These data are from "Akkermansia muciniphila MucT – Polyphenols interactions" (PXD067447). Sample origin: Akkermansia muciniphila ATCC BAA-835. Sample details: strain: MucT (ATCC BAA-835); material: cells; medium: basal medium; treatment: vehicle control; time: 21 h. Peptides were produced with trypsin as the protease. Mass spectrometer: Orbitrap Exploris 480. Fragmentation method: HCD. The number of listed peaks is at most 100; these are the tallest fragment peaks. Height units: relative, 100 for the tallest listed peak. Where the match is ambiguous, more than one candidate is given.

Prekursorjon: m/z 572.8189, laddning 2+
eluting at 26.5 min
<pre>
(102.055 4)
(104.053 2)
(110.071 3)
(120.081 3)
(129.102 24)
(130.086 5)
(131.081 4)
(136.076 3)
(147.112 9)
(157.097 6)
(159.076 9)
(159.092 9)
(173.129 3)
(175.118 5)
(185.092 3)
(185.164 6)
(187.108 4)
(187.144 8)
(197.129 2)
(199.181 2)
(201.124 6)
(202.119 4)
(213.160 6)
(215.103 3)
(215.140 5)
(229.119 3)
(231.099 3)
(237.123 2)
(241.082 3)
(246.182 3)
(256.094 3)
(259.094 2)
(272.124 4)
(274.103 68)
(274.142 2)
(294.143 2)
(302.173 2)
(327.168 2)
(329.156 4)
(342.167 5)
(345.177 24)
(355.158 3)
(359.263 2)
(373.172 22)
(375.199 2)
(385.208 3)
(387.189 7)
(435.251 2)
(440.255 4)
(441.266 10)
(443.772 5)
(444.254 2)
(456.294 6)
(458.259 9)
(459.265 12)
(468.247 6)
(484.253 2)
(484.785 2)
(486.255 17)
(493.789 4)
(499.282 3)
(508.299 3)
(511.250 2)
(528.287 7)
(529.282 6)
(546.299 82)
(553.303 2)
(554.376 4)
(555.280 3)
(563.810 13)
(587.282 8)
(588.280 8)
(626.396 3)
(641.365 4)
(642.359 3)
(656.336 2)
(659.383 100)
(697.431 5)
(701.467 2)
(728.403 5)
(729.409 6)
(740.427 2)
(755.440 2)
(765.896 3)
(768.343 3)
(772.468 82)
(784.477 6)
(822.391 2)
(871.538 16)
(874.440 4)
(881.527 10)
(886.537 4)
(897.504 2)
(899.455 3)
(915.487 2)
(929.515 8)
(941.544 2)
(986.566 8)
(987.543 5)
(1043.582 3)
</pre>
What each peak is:
ion	m/z
y6	659.38
y7	772.47
y5	546.30
b3	274.10
a4	345.18
b4	373.17
b5	486.26
y8	871.54
p-H2O(2+)	563.81
y4	459.27
a5	458.26
b2	159.08
y9	986.57
y5-H2O	528.29
b5-H2O	468.25
int(IS)	201.12
int(VL)	213.16
int(VL-CO)	185.16
y1	175.12
y3-NH3	329.16
y9(2+)	493.79
int(DV-CO)	187.11
a2	131.08
int(GDV)	272.12
int(IS-CO)	173.13
y6-NH3	642.36
int(DV)	215.10
y10	1043.58
b3-H2O	256.09
int(GDVL)	385.21
b4-H2O	355.16
y7-NH3	755.44
y9-H2O(2+)	484.79
Putative IDs:
1) TGDVLISINGR, probability 99%
Modifications: none; Formula: C48H85N15O17; Intensity explained: 66%; Bond coverage: 8 of 10; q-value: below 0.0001; Source protein: PDZ domain-containing protein (Amuc_0119, B2ULS0); Protein positions: 325-335; Species: Akkermansia muciniphila